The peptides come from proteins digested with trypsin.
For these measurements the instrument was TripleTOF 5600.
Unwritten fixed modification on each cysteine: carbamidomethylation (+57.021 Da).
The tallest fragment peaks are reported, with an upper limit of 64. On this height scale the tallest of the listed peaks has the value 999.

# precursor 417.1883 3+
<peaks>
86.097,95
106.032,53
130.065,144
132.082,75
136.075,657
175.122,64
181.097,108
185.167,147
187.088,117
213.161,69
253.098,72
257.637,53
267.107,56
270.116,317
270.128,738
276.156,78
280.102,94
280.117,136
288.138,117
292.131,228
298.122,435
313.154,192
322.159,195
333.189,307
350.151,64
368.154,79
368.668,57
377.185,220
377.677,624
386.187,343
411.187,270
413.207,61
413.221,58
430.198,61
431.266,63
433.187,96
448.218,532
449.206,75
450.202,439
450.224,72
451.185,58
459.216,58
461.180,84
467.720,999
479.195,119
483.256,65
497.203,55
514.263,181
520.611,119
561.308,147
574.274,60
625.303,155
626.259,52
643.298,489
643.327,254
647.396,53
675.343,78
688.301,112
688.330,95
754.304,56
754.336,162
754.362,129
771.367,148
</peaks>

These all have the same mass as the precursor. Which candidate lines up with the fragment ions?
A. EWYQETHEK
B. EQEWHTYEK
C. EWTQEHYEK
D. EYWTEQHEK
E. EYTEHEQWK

EWYQETHEK (A). How many b and y ions does each candidate match? 10 for A, 1 for B, 2 for C, 5 for D and 1 for E.

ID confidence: 99%
Assigned peaks: {"276.156": "y2 +EK", "413.221": "y3 +H", "514.263": "y4 +T", "257.637": "y4^2", "643.298": "y5 +E", "322.159": "y5^2", "771.367": "y6 +Q", "386.187": "y6^2", "467.720": "y7^2 +Y", "479.195": "b3 +EWY", "625.303": "y5-H2O", "313.154": "y5-H2O^2", "754.336": "y6-NH3", "377.185": "y6-H2O^2", "377.677": "y6-NH3^2", "298.122": "b2-H2O", "461.180": "b3-H2O", "288.138": "a2", "411.187": "prec-H2O^3", "292.131": "int YQ", "350.151": "int WY", "497.203": "int ETHE", "136.075": "imm. Y"}